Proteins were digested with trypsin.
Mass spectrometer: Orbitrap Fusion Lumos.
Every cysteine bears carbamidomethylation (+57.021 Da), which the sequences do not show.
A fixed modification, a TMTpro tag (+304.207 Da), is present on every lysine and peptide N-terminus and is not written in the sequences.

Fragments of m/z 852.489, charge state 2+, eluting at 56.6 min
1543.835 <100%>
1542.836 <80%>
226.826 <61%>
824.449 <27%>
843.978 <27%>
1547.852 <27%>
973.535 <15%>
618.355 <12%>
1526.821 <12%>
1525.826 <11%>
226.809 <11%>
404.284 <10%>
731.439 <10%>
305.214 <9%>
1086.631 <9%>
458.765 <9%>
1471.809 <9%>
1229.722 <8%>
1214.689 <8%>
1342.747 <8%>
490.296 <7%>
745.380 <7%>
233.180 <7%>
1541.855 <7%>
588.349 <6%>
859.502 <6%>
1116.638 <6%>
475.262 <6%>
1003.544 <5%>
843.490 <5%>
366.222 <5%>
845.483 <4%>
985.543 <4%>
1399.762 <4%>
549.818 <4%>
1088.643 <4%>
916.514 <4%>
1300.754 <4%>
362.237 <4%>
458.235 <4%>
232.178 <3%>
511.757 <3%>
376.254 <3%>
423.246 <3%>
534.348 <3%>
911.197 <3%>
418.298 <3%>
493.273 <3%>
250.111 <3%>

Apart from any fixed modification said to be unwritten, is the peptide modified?
Nope.

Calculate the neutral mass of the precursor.
First m/z − 1.00728, then × 2: 1702.963 Da.

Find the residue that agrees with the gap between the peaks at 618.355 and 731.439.
Subtraction gives 113.084, which matches the residue mass of leucine or isoleucine (L/I) (113.084).

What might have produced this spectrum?
GQQLNASIIAQTR, very high, 99%

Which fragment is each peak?
305.21 [cleaved tag], 362.24 [b1], 458.24 [y4-NH3], 475.26 [y4], 490.30 [b2], 588.35 [y5], 618.36 [b3], 731.44 [b4], 843.49 [prec-H2O 2+], 843.98 [prec-NH3 2+], 845.48 [b5], 859.50 [y8], 916.51 [b6], 985.54 [b7-H2O], 1003.54 [b7], 1086.63 [y10], 1088.64 [a8], 1116.64 [b8], 1214.69 [y11], 1229.72 [b9], 1300.75 [b10], 1342.75 [y12]

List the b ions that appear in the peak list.
b1, b2, b3, b4, b5, b6, b7, b8, b9 and b10.